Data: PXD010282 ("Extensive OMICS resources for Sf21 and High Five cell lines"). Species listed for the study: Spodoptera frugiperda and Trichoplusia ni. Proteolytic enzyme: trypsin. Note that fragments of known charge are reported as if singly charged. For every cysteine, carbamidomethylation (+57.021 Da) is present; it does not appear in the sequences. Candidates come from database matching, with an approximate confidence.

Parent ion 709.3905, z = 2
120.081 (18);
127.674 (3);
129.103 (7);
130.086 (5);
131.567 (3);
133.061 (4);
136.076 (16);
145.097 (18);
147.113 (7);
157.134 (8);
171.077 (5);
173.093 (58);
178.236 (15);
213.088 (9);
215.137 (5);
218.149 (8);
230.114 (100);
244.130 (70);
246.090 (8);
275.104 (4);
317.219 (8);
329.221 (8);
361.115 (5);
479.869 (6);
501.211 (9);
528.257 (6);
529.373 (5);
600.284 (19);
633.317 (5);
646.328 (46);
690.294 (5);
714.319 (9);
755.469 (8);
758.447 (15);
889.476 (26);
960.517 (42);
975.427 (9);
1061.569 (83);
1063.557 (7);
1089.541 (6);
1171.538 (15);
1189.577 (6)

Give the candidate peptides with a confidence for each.
  TAAITAMNDLVVAK: 99%

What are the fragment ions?
1061.569 y10, 244.130 b3, 173.093 b2, 960.517 y9, 889.476 y8, 145.097 a2, 758.447 y7, 218.149 y2, 246.090 int. MN, 317.219 y3, 147.113 y1, 129.103 y1-18, 130.086 y1-17, 361.115 int. MND, 529.373 y5